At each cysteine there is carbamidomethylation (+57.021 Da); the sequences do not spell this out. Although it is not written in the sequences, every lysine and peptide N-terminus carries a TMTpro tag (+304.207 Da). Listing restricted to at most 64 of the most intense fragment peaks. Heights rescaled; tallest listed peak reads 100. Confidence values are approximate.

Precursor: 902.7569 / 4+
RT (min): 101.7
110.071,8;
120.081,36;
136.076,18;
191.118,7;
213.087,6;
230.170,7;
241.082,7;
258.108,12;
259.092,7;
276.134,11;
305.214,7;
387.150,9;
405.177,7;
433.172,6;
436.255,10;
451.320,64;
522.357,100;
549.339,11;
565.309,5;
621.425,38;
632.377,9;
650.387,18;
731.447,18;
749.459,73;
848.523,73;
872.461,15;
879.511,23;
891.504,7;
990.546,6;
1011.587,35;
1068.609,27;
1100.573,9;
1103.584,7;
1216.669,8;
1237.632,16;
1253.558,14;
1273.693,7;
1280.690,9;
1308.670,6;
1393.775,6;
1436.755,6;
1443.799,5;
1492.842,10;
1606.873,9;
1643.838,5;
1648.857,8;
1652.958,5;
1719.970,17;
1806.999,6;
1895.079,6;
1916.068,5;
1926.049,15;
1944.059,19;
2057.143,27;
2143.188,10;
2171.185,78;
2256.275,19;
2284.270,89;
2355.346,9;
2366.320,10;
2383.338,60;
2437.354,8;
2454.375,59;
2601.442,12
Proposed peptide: MITVVYGPDLVNISHLNLVAFQEEVAK
Confidence: high, 99%
Modified residues: only the fixed ones
Calculated monoisotopic mass: 3606.9981 Da
Explained intensity: 89%
Bonds covered: 24 of 26
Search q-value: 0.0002
Order taken from the database: P8-D9
Fragment annotation:
y1: 451.320
y2: 522.357
y3: 621.425
y5: 879.511
b1: 436.255
b2: 549.339
b3: 650.387
b4: 749.459
b5: 848.523
b6: 1011.587
b7: 1068.609
b9: 1280.690
b10: 1393.775
b11: 1492.842
b12: 1606.873
b13: 1719.970
b14: 1806.999
b15: 1944.059
b16: 2057.143
b17: 2171.185
b18: 2284.270
b19: 2383.338
b20: 2454.375
b21: 2601.442
y6-NH3: 990.546
b3-H2O: 632.377
b4-H2O: 731.447
b15-H2O: 1926.049
b19-NH3: 2366.320
b20-NH3: 2437.354
a15: 1916.068
a17: 2143.188
a18: 2256.275
a19: 2355.346
int PD: 213.087
int EE-H2O: 241.082
int QE: 258.108
int EE: 259.092
int FQ: 276.134
int QEE: 387.150
int FQE: 405.177
int YGPD: 433.172
imm H: 110.071
imm F: 120.081
imm Y: 136.076
cleaved tag: 305.214

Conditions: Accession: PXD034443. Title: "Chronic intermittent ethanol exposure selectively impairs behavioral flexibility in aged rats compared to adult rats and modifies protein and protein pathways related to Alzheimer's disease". The sample was sourced from Rattus norvegicus. The sample: material: hippocampus; time: young adult (8 weeks old at start); tmt mix: ethanol gavage and water gavage rats; fraction: 14. Enzyme used for proteolysis: trypsin. Tandem mass spectra were obtained on Q Exactive HF.